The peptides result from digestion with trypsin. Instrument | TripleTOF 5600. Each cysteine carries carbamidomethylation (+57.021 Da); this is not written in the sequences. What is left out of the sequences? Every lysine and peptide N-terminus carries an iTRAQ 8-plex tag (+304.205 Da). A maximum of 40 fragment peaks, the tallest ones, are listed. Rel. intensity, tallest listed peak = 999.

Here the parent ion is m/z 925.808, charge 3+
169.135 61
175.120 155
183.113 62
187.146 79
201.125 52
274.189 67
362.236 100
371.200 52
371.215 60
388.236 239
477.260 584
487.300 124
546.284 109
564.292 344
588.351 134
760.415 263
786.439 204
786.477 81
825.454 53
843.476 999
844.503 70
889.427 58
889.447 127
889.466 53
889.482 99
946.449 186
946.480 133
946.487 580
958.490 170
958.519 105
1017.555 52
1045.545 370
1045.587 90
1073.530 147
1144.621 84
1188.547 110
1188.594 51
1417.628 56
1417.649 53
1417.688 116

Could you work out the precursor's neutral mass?
2774.402 Da, found by subtracting 1.00728 from the m/z and multiplying the difference by 3.

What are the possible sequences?
GN[Deamidated]SPVEGVVTLTQDDN[Deamidated]GPTTVNVR
Reliability: secure, 99%

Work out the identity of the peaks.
{"y1": 175.120, "y2": 274.189, "y3": 388.236, "y4": 487.300, "y5": 588.351, "y7": 786.439, "y8": 843.476, "y9": 958.490, "y10": 1073.530, "y11": 1188.547, "y13": 1417.649, "b1": 362.236, "b2": 477.260, "b3": 564.292, "b5": 760.415, "b6": 889.466, "b7": 946.480, "b8": 1045.545, "b9": 1144.621, "y3-NH3": 371.200, "y8-H2O": 825.454, "b3-H2O": 546.284, "a8": 1017.555, "internal-VT-H2O": 183.113, "internal-VT": 201.125}